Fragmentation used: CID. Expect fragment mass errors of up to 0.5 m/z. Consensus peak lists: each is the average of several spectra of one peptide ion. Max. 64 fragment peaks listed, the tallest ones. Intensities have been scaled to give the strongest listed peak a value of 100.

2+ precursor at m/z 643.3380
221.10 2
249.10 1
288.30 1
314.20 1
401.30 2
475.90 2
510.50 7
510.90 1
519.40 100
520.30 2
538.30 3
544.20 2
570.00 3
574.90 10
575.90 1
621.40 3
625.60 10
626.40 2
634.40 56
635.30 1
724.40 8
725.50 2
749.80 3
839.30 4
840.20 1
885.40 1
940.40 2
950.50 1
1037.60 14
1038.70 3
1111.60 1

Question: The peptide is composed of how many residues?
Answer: The peptide is 10 residues long.

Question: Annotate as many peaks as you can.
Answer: y8 2+ at 519.40, precursor-H2O 2+ at 634.40, y8 at 1037.60, y5 at 724.40, y8-H2O 2+ at 510.50, y6 at 839.30, y8 isotope at 1038.70, y9 2+ at 570.00, y4 at 538.30, y7 at 940.40, b5-H2O at 544.20, y5 isotope at 725.50, y3 at 401.30, b7 at 885.40, y6 isotope at 840.20

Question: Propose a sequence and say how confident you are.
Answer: FTPTDWHLLR (prob. 99%)

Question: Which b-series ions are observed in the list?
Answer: b7.

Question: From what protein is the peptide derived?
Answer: Universal stress protein E (uspE, P0AAC0), residues 127 to 136.

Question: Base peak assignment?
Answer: m/z 519.40 is due to y8 2+, that is, the last 8 residues (PTDWHLLR), charge 2+.

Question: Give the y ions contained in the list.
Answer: y3, y4, y5, y6, y7, y8 and y9.